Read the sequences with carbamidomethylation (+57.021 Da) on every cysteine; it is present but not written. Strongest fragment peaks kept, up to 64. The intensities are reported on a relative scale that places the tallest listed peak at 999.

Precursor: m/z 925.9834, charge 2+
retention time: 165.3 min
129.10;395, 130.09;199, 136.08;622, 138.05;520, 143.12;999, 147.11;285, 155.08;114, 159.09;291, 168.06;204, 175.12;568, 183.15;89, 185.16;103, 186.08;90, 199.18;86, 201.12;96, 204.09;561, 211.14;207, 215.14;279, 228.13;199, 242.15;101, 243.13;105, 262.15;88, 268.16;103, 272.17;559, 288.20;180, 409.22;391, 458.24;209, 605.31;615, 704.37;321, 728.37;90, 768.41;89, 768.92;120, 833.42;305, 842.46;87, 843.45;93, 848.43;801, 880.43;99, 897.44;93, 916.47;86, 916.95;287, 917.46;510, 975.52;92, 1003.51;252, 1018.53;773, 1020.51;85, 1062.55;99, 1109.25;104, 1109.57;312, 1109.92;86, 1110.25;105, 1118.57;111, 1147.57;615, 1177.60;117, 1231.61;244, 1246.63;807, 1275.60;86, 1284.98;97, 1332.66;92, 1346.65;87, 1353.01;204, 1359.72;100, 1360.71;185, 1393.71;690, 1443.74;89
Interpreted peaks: imm(W) 159.09, y1 175.12, internal LP-CO 183.15, internal LP 211.14, internal IN 228.13, y2 262.15, internal GLP 268.16, y3 409.22, b3 458.24, b4 605.31, b5 704.37, b6 833.42, y7 848.43, parent-NH3++ 917.46, b8 1003.51, y9 1018.53, y10 1147.57, y11 1246.63, y12 1393.71
Plausible peptides:
1) [Acetyl]-TWKFVEGLPINDFSR: 90%
PTMs: acetylation on the N-terminus; Chemical formula: C87H127N21O24; Monoisotopic mass: 1849.9363 Da; Intensity explained: 47%; Bond coverage: 8 of 14; Precursor neutral mass: 1849.952 Da

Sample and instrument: The sample material stems from Homo sapiens. The sample: material: colon mucosal biopsy (sigmoid colon); clinical group: healthy; treatment: formalin-fixed paraffin-embedded; time: 30 min at room temperature before stabilization; method: label-free nanoLC-MS/MS, Q Exactive Plus, positive HCD. enzyme=trypsin. Peptides were fragmented with HCD.